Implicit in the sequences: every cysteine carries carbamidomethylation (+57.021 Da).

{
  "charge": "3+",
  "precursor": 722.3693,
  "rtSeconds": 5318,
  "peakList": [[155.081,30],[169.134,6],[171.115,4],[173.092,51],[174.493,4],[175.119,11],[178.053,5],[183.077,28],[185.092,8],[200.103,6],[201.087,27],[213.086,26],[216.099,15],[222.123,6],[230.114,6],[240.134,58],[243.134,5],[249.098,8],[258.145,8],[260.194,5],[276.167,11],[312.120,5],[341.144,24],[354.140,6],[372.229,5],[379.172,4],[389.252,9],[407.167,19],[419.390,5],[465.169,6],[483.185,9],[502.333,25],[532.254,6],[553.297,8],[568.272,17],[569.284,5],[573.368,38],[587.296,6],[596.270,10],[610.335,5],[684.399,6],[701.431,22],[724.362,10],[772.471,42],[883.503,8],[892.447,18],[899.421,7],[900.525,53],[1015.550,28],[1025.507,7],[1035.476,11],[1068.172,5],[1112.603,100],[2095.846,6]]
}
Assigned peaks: {"276.167": "y2 +SR[Methyl]", "389.252": "y3 +L", "502.333": "y4 +I", "573.368": "y5 +A", "701.431": "y6 +Q", "772.471": "y7 +A", "900.525": "y8 +Q", "1015.550": "y9 +D", "1112.603": "y10 +P", "201.087": "b2 +EA", "372.229": "y3-17", "684.399": "y6-17", "883.503": "y8-17", "724.362": "y13-18^2+", "183.077": "b2-18", "312.120": "b3-18", "553.297": "b5-18", "1035.476": "b9-18", "173.092": "a2", "185.092": "internal PD-28", "200.103": "internal QA", "213.086": "internal PD", "240.134": "internal EK-18", "243.134": "internal LE", "258.145": "internal EK", "341.144": "internal PDQ", "354.140": "internal SEH", "483.185": "internal ESEH"}
Matches:
- EAEKLESEHPDQAQAILSR[Methyl] 70%
- other 30%
Measured neutral mass: 2164.086 Da

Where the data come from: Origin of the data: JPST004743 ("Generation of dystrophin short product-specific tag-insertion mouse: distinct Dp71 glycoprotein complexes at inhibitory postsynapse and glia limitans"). Sample source (organism): Mus musculus. Proteins were subjected to digestion with trypsin. Peptides were fragmented with HCD and the spectra were recorded on Q Exactive.